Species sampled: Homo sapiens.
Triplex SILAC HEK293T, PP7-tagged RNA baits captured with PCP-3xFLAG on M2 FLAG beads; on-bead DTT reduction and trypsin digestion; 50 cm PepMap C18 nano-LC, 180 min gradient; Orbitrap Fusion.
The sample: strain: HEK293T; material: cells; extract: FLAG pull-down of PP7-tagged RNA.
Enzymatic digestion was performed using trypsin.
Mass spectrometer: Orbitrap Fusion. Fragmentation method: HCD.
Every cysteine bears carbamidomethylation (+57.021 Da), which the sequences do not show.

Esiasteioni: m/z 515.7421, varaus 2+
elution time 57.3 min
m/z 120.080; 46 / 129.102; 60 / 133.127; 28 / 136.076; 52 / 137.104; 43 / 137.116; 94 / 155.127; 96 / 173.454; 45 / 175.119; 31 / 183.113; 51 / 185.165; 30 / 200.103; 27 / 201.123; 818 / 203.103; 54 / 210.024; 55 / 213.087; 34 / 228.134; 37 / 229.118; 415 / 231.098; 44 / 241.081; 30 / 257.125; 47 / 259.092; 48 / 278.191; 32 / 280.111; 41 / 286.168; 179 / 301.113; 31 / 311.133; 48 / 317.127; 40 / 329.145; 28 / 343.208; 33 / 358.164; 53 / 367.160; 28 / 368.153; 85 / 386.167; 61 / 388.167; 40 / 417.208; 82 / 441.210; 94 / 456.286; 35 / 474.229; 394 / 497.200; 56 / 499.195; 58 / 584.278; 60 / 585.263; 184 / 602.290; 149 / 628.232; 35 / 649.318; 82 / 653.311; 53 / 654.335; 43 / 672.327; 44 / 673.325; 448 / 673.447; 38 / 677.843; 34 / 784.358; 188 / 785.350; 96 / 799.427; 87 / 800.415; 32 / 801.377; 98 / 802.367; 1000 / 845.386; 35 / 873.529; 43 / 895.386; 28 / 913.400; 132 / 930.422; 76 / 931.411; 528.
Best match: VEEAQGMMK[Label:13C(6)15N(2)]
How sure: very high
Modifications: a heavy SILAC label on K9
Elemental formula: C35[13C]6H71N9[15N]2O15S2
Calculated mass: 1029.4715 Da
Mass error: -1.7 ppm
Bonds covered: 8 of 8
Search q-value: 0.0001
Protein: Luc7-like protein 3 (LUC7L3, O95232)
Organism: Homo sapiens
Explained peaks:
155.13	y1
286.17	y2
417.21	y3
474.23	y4
602.29	y5
673.33	y6
802.37	y7
931.41	y8
229.12	b2
358.16	b3
137.12	y1-H2O
585.26	y5-NH3
784.36	y7-H2O
913.40	y8-H2O
201.12	a2
200.10	internal AQ
231.10	internal EE-CO
241.08	internal EE-H2O
257.13	internal AQG
259.09	internal EE
311.13	internal EAQ-H2O
317.13	internal QGM
329.15	internal EAQ
386.17	internal EAQG
388.17	internal AQGM